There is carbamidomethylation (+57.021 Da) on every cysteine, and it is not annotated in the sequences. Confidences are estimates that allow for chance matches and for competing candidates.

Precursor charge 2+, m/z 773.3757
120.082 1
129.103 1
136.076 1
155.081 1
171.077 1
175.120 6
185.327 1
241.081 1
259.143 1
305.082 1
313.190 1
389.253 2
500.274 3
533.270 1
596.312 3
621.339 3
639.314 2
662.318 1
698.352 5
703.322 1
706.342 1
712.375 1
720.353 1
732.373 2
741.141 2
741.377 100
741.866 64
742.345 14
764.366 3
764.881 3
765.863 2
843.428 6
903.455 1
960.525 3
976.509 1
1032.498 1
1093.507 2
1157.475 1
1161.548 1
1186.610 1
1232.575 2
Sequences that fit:
* (+27.99)-M(+15.99)ELERPGGNEITR, 0.35
Neutral mass: 1544.737 Da
Annotated peaks: 741.377 (p-CH4SO++), 843.428 (y8), 175.120 (y1), 764.366 (p-H2O++), 500.274 (y9++), 621.339 (y11++), 639.314 (b5-CH4SO), 389.253 (y3), 305.082 (b2), 259.143 (y2-NH3), 241.081 (b2-CH4SO)

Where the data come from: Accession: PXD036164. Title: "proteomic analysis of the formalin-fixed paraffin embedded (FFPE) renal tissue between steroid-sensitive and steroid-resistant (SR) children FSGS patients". organism=Homo sapiens. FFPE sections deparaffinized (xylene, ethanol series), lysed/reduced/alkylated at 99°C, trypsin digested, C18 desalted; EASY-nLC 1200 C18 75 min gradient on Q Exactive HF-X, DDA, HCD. Experimental condition: material: kidney biopsy, formalin-fixed paraffin-embedded; clinical group: focal segmental glomerulosclerosis (children). Digestion: trypsin. Dissociation method: HCD.